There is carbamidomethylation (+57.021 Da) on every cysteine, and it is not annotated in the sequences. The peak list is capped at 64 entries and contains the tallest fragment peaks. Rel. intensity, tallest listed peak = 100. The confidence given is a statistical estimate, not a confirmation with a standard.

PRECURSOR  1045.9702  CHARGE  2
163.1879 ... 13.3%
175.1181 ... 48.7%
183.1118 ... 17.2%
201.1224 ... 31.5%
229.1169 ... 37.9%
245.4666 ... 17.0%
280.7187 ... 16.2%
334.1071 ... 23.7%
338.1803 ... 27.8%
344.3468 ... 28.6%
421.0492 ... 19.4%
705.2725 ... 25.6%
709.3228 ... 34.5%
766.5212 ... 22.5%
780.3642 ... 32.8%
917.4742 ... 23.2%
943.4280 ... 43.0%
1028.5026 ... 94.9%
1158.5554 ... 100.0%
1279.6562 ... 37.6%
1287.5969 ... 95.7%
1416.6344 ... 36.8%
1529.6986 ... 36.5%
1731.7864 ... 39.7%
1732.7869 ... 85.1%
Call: EVMSDLEESKYQNAEYR
Confidence in the match: firm, 99%
Modifications: none; Formula: C88H135N23O34S; Calculated monoisotopic mass: 2089.9262 Da; Matched intensity: 56%; Protein: AMP deaminase 2 (MEDL_34808, A0A8S3SWV5); Protein's organism: Mytilus edulis; Precursor neutral mass: 2089.926 Da; Residues the ladder does not order: E1-V2, S4-D5, S9-K10, Q12-E15
Assignments: 175.1181 [y1], 201.1224 [a2], 229.1169 [b2], 334.1071 [int MSD], 338.1803 [y2], 780.3642 [y6], 943.4280 [y7], 1158.5554 [y9], 1287.5969 [y10], 1416.6344 [y11], 1529.6986 [y12], 1731.7864 [y14]

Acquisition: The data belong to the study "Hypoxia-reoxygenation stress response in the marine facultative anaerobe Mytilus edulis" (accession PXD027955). The material is from Mytilus edulis. Experimental condition: material: digestive gland mitochondria; extract: phosphoprotein enrichment; treatment: hypoxia-reoxygenation (10 min anoxia, 15 min reoxygenation). The enzyme used for digestion was trypsin. MS instrument: Q Exactive.